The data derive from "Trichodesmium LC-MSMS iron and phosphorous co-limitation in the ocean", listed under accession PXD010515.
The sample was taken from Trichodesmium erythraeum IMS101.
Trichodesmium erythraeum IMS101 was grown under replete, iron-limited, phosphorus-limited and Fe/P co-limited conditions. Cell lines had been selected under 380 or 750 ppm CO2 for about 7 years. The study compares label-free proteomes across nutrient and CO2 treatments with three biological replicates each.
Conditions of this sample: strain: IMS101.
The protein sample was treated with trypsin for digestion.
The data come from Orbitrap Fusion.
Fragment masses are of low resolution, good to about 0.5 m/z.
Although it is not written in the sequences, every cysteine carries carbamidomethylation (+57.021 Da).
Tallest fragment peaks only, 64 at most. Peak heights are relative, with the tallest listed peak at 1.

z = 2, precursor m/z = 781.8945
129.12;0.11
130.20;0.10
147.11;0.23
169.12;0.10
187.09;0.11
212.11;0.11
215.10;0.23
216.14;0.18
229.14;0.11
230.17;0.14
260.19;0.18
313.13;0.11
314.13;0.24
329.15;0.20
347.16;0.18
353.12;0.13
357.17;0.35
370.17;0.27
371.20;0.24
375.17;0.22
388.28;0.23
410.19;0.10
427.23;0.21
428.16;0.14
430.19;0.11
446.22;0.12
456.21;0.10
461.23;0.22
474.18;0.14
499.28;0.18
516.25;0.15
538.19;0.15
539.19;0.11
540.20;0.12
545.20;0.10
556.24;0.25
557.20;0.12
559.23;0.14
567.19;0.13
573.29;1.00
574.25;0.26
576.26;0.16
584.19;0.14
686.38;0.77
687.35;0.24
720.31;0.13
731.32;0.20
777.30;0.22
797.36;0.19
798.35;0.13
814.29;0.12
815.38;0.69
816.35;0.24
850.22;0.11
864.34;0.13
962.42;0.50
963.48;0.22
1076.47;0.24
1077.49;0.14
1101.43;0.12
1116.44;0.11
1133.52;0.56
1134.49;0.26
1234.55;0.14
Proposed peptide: VDNTGNFELGQQIK (very strong, 99%)
PTMs: none
Calculated mass: 1561.7736 Da
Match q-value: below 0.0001
Taxon: Trichodesmium erythraeum
Neutral mass: 1561.774 Da
Matched peaks: {"129.12": "y1-H2O", "147.11": "y1", "187.09": "a2", "215.10": "b2", "260.19": "y2", "329.15": "b3", "370.17": "y3-H2O", "388.28": "y3", "430.19": "b4", "499.28": "y4-NH3", "516.25": "y4", "556.24": "y5-NH3", "557.20": "y5-NH3 isotope", "573.29": "y5", "574.25": "y5 isotope", "584.19": "b6-NH3", "686.38": "y6", "687.35": "y6 isotope", "720.31": "a7", "731.32": "b7-NH3", "815.38": "y7", "816.35": "y7 isotope", "962.42": "y8", "963.48": "y8 isotope", "1076.47": "y9", "1077.49": "y9 isotope", "1133.52": "y10", "1134.49": "y10 isotope", "1234.55": "y11"}